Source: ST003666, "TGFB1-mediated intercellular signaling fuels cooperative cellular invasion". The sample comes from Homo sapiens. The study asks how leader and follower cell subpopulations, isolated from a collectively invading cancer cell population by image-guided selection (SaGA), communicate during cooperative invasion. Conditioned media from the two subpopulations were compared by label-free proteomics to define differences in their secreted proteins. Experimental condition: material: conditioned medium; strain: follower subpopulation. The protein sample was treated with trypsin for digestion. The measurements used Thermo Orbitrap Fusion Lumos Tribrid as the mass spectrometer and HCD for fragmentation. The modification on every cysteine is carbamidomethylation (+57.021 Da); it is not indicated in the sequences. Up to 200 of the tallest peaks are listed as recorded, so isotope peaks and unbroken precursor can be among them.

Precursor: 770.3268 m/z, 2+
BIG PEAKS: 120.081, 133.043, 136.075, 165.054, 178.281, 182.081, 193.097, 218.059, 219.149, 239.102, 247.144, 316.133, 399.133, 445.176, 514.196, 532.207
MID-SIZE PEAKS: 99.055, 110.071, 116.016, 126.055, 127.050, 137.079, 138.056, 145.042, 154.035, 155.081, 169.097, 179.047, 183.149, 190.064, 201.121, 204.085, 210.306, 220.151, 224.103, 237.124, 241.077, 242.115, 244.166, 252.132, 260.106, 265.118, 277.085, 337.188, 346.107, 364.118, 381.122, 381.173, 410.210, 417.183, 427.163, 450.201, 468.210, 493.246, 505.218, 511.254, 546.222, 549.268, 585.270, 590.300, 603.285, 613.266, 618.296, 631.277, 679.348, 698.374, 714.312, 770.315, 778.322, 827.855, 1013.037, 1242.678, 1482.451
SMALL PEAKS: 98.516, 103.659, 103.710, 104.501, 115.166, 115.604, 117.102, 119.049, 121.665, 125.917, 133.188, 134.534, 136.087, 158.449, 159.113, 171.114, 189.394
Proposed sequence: FVYTPAM(ox)ESVCGY (firm)
Monoisotopic mass: 1538.6422 Da
Precursor mass error: -2.0 ppm
Explained intensity: 53%
Bond coverage: 7 of 12
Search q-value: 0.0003
Protein: Metalloproteinase inhibitor 1 (TIMP1, P01033)
Species: Homo sapiens
Precursor neutral mass: 1538.639 Da
Specificity: one end was not made by the enzyme
Order taken from the database: F1-V2, P5-A6, M7-V10
Interpreted peaks: [(182.081, "y1"), (239.102, "y2"), (399.133, "y3"), (247.144, "b2"), (410.210, "b3"), (511.254, "b4"), (679.348, "b6"), (381.122, "y3-H2O"), (493.246, "b4-H2O"), (590.300, "b5-H2O"), (219.149, "a2"), (316.133, "PAM(ox) internal"), (346.107, "M(ox)ES-H2O internal"), (364.118, "M(ox)ES internal"), (417.183, "TPAM(ox) internal"), (445.176, "PAM(ox)E internal"), (532.207, "PAM(ox)ES internal"), (631.277, "PAM(ox)ESV internal"), (120.081, "imm F"), (133.043, "imm C(cam)"), (136.075, "imm Y"), (137.079, "imm Y iso1"), (220.151, "a2 iso1")]